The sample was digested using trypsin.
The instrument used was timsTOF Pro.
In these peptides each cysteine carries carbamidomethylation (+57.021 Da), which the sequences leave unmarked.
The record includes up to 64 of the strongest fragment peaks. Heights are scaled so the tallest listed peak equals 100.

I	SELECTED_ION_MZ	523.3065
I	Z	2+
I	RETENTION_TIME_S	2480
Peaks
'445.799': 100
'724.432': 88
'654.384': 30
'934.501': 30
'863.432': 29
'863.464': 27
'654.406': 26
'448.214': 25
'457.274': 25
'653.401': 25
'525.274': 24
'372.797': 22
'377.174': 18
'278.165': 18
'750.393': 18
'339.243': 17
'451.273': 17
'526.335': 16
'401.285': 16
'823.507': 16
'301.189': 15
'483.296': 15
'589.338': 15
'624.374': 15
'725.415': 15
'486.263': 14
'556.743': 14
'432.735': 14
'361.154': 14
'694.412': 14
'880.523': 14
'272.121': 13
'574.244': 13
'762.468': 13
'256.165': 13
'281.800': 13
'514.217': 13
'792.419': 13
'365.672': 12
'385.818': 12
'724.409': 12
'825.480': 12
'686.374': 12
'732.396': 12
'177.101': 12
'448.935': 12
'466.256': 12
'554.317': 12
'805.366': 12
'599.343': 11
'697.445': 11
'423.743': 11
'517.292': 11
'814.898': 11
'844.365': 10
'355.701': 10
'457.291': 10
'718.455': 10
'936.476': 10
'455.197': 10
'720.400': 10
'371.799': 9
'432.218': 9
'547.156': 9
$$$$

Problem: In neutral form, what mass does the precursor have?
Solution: Evaluating 2 × (m/z − 1.00728) gives 1044.598 Da.

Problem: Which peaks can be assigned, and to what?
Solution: 457.274 b5, 589.338 y6, 653.401 b7, 724.432 b8, 823.507 b9, 880.523 b10

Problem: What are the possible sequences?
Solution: {"KASGLPVAVGF": "98%"}

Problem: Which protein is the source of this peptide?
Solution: Tryptophan synthase alpha chain (trpA, B8H661), residues 204 to 214.

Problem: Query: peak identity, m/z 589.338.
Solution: m/z 589.338, ion y6, the last 6 residues (PVAVGF), charge 1+.

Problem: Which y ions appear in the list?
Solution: y6.